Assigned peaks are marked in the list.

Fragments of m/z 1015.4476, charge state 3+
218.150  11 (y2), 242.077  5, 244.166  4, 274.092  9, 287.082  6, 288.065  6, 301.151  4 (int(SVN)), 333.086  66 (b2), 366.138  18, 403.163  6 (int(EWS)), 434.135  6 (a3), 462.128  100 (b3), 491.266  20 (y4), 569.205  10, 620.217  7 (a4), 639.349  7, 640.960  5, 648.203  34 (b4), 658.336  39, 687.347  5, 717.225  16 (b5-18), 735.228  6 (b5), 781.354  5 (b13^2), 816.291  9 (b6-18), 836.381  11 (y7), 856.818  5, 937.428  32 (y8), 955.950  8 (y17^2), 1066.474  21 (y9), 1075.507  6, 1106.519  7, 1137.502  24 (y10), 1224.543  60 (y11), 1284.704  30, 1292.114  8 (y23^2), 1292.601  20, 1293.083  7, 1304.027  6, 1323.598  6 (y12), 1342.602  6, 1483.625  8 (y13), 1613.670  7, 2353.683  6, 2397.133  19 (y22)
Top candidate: [+57.0215]-C[+57.0215]DEWSVNSVGKIEC[+57.0215]VSAETTEDC[+57.0215]IAK (medium, 70%)

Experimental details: The biological material was derived from Homo sapiens. Conditions of this sample: material: cerebrospinal fluid. Digestion: trypsin. Run on Q Exactive. Fragments with a clear isotope pattern were recalculated as singly charged ions.